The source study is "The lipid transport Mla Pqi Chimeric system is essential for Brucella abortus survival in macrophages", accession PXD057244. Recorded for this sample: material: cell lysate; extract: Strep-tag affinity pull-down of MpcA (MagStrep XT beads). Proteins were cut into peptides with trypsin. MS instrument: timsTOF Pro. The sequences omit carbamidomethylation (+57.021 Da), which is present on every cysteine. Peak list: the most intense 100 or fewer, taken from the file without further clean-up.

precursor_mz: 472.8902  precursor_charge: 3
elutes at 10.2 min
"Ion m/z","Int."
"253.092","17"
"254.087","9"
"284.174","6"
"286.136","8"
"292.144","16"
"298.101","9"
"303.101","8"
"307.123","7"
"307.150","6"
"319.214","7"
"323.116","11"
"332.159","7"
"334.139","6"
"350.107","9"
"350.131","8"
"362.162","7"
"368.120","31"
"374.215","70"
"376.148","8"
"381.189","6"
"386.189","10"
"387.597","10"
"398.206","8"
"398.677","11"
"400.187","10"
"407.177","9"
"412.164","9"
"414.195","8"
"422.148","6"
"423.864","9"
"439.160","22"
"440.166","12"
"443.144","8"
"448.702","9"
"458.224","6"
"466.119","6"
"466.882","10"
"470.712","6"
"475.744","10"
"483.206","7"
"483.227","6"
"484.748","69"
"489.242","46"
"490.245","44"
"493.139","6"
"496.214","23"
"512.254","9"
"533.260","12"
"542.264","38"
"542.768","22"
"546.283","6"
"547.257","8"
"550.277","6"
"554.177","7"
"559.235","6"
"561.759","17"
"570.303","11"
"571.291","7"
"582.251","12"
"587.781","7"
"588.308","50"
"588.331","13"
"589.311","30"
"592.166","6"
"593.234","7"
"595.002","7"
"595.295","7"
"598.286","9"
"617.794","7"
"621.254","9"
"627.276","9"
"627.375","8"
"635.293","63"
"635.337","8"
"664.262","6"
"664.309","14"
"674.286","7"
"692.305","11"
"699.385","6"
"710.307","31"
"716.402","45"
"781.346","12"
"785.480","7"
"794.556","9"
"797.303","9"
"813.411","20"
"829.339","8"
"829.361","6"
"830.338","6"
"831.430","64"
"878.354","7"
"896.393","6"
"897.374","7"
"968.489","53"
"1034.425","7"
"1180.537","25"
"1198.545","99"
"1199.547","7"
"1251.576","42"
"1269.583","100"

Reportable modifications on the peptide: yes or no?
No.

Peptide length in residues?
A total of 12 residues.

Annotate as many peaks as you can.
253.09 [internal DH], 334.14 [b3+], 368.12 [internal DDH], 374.22 [y3+], 381.19 [internal HDK], 400.19 [y10+++], 414.20 [internal VDAQ], 423.86 [y11+++], 458.22 [internal DKVD], 466.88 [precursor-H2O+++], 475.74 [y8-H2O++], 484.75 [y8++], 489.24 [y4+], 496.21 [internal DHDK], 533.26 [y9-H2O++], 542.26 [y9++], 542.77 [y9++ iso1], 570.30 [y5-H2O+], 588.31 [y5+], 589.31 [y5+ iso1], 635.29 [y11++], 699.39 [y6-NH3+], 716.40 [y6+], 813.41 [y7-H2O+], 829.34 [b7+], 830.34 [b7+ iso1], 831.43 [y7+], 968.49 [y8+], 1180.54 [y10-H2O+], 1198.55 [y10+], 1199.55 [y10+ iso1], 1251.58 [y11-H2O+], 1269.58 [y11+]

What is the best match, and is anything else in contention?
1. FADDHDKVDAQR | 99%